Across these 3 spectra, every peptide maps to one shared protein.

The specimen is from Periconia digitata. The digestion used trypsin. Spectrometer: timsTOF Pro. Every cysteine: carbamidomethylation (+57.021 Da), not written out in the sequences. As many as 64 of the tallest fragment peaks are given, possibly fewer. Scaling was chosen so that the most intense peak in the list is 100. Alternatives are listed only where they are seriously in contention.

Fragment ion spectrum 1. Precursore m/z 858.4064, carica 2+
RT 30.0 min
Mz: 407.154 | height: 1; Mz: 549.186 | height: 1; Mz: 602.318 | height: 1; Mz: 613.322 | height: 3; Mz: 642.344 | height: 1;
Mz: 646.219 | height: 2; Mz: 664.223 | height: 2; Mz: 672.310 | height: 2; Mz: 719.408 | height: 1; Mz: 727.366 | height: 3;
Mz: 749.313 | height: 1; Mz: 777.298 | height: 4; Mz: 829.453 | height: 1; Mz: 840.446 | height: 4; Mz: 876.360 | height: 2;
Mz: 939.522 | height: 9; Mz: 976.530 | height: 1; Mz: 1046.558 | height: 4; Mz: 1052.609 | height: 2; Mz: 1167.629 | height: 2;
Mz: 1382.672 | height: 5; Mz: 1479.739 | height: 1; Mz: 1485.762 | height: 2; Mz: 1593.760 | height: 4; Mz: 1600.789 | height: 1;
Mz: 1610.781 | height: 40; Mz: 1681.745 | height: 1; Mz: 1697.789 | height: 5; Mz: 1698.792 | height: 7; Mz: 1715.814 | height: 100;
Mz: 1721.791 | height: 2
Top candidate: DDGFNDIVLNSHEIK
How sure: 99%
Identified fragments: 1715.814 (precursor), 939.522 (y8), 777.298 (b7), 840.446 (y7), 613.322 (y5), 727.366 (y6), 1167.629 (y10), 1052.609 (y9), 646.219 (b6-H2O), 876.360 (b8), 664.223 (b6), 1485.762 (y13), 549.186 (b5), 1600.789 (y14)

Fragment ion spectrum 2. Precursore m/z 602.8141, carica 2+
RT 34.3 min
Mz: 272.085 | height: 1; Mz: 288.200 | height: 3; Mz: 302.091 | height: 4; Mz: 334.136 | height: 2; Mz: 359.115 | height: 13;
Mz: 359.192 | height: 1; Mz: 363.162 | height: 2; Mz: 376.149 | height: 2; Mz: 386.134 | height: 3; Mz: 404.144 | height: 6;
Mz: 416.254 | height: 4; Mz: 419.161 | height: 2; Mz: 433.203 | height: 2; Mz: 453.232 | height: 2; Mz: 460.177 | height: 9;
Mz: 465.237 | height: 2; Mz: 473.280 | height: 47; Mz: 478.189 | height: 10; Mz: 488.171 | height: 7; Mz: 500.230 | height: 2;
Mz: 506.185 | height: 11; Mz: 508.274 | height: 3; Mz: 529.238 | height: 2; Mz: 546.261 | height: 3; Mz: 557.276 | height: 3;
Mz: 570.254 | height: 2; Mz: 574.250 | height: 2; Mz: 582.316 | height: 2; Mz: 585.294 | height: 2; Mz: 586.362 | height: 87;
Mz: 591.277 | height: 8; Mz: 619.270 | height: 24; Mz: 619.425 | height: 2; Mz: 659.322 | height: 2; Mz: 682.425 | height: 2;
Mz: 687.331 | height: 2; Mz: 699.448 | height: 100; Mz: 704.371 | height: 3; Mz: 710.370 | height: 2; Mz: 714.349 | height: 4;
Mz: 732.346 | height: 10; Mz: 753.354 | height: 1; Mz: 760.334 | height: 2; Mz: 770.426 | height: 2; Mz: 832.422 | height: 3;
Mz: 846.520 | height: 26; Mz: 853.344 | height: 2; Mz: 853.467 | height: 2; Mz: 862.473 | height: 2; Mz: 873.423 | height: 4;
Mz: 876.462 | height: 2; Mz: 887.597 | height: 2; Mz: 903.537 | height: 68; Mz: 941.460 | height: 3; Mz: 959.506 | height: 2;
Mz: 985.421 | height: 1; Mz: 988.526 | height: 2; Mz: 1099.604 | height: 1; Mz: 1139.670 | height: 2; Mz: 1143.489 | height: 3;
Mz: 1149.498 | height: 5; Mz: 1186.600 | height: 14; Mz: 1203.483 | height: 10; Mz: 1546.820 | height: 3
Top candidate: DGEGFLIGQLR
How sure: 99%
Identified fragments: 699.448 (y6), 586.362 (y5), 903.537 (y8), 473.280 (y4), 846.520 (y7), 619.270 (b6), 359.115 (b4), 506.185 (b5), 478.189 (a5), 732.346 (b7), 591.277 (a6), 488.171 (b5-H2O), 302.091 (b3), 714.349 (b7-H2O), 416.254 (y3), 508.274 (y9-NH3^2), 288.200 (y2), 682.425 (y6-NH3), 334.136 (int EGF)

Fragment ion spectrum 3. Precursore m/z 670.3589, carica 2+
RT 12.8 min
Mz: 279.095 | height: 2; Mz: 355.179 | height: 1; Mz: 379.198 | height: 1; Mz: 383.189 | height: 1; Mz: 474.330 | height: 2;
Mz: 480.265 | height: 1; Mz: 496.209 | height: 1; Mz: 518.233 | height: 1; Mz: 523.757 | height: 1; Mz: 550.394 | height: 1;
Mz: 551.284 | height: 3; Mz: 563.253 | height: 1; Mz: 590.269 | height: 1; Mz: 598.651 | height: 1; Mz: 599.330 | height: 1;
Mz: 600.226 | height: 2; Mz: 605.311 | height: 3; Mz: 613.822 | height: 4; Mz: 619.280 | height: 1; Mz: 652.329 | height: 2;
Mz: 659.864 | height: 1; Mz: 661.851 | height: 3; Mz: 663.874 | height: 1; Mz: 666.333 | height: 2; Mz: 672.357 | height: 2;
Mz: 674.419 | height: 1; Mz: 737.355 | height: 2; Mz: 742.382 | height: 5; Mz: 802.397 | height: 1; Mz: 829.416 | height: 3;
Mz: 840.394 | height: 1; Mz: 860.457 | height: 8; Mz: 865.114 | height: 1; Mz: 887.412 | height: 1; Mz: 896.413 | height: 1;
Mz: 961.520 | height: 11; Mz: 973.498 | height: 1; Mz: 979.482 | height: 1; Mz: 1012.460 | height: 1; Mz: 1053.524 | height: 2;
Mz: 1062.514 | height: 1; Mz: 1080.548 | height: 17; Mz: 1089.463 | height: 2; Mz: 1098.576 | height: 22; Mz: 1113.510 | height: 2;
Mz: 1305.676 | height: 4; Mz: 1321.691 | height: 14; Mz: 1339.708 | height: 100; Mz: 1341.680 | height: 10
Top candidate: IQHTGEAELTIK
How sure: 99%
Identified fragments: 1098.576 (y10), 1080.548 (b10), 961.520 (y9), 860.457 (y8), 613.822 (y11^2), 661.851 (precursor-NH3^2), 605.311 (y11-NH3^2), 737.355 (b7), 666.333 (b6), 474.330 (y4), 1062.514 (b10-H2O), 979.482 (b9), 674.419 (y6), 480.265 (b4)

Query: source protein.
Aminopeptidase (PDIGIT_LOCUS3962, A0A9W4U7V8).

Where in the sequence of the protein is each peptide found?
DDGFNDIVLNSHEIK (45-59), IQHTGEAELTIK (94-105), DGEGFLIGQLR (662-672).

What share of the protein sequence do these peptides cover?
38 of 885 residues; coverage 4%.